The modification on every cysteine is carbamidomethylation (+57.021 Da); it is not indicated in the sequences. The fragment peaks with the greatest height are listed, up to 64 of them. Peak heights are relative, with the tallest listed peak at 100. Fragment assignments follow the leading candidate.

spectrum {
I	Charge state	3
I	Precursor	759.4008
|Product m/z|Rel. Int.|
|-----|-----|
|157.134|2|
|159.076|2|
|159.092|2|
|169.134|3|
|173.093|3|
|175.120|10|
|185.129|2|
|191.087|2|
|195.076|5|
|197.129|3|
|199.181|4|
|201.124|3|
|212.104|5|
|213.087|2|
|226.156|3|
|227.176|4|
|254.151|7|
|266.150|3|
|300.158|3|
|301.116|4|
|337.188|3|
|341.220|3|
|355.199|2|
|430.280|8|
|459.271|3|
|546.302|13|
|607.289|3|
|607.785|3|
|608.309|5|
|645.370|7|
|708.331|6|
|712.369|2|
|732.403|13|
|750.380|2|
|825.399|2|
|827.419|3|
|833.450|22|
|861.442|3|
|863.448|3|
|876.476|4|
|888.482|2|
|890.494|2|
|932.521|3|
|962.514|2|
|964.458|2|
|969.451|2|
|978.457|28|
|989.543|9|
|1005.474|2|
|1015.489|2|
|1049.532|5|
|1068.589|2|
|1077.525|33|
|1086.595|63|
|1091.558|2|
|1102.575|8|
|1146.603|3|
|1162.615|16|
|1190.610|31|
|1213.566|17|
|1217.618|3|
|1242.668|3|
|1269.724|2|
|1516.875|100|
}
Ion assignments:
- a2, 157.134
- internal SA, 159.076
- y1, 175.120
- b2, 185.129
- internal VT, 201.124
- internal PGV, 254.151
- b3, 300.158
- internal PGVT, 355.199
- y5, 459.271
- y6, 546.302
- y7, 645.370
- y8, 732.403
- y9, 833.450
- y10, 932.521
- b8, 978.457
- y11, 989.543
- a9, 1049.532
- y12-18, 1068.589
- b9, 1077.525
- y12, 1086.595
- a10, 1162.615
- b10, 1190.610
Suggested sequence: LADRYETEVIPGVTSVSAAAAR - 99%
Chemical formula: C98H162N28O34
Theoretical neutral mass: 2275.1808 Da
Error: -0.1 ppm
Share of listed intensity explained: 53%
Species: Streptomyces rimosus
Residues the ladder does not order: L1-A2, R4-E8

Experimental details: Species: Streptomyces rimosus subsp. rimosus. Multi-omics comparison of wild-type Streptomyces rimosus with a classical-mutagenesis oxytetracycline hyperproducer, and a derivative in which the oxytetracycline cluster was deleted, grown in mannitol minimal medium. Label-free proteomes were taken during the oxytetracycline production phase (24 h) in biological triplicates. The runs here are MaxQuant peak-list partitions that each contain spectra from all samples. Digested with trypsin. The measurements were made on Q Exactive HF. Fragments with a clear isotope pattern were recalculated as singly charged ions.